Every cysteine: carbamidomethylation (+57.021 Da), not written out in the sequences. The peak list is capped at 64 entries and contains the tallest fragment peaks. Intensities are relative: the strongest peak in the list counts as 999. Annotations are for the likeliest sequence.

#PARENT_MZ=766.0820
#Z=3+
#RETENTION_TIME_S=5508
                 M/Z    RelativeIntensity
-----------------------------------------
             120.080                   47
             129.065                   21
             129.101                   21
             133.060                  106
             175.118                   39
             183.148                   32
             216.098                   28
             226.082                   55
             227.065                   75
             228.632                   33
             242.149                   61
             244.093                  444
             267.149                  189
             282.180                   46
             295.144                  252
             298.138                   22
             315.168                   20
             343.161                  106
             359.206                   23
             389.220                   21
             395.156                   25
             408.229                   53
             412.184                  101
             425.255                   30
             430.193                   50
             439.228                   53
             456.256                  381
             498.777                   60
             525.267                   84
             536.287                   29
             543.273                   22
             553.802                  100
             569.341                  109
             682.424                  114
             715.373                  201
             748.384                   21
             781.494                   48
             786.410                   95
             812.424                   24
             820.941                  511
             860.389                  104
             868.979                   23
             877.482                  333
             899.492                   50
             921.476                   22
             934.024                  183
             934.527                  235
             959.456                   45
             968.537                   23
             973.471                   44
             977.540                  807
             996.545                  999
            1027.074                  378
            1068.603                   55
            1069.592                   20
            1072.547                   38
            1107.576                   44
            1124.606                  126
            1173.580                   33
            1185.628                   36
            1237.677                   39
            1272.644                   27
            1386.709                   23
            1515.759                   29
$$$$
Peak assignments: 175.12: y1 +R; 359.21: y3 +PS; 456.26: y4 +P; 228.63: y4++; 569.34: y5 +L; 682.42: y6 +L; 781.49: y7 +V; 1068.60: y10 +SAE; 820.94: y15++; 877.48: y16++ +I; 934.02: y17++ +I; 977.54: y18++ +S; 1027.07: y19++ +V; 244.09: b2 +DQ; 343.16: b3 +V; 430.19: b4 +S; 543.27: b5 +I; 1386.71: b13; 439.23: y4-NH3; 812.42: y15-NH3++; 968.54: y18-H2O++; 226.08: b2-H2O; 227.07: b2-NH3; 412.18: b4-H2O; 525.27: b5-H2O; 216.10: a2; 315.17: a3; 120.08: immonium F; 934.53: y17++ isotope
Best match: DQVSIIPFRGDSAEVLLPPSR
Reliability: 0.99
Competing matches: nothing close
Mods: none; Mass error: +0.8 ppm; Intensity explained: 59%; Cleavages seen: 13 of 20; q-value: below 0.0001; Protein: Magnesium-chelatase subunit ChlD, chloroplastic (CHLD, O22437); Location: 586-606
Probably co-isolated: FFIQPLAPTEAAAR/2 at m/z 766.42, with 295.14: b2; 408.23: b3; 536.29: b4; 715.37: y7; 786.41: y8; 899.49: y9; 996.55: y10; 1124.61: y11

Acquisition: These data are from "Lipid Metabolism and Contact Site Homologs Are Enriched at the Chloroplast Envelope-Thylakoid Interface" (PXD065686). Material from Lathyrus oleraceus was analysed. Sample conditions: material: chloroplast membrane fraction; extract: sucrose gradient membrane fraction, in-gel tryptic digest. Digestion: trypsin. The measurements were made on Orbitrap Eclipse.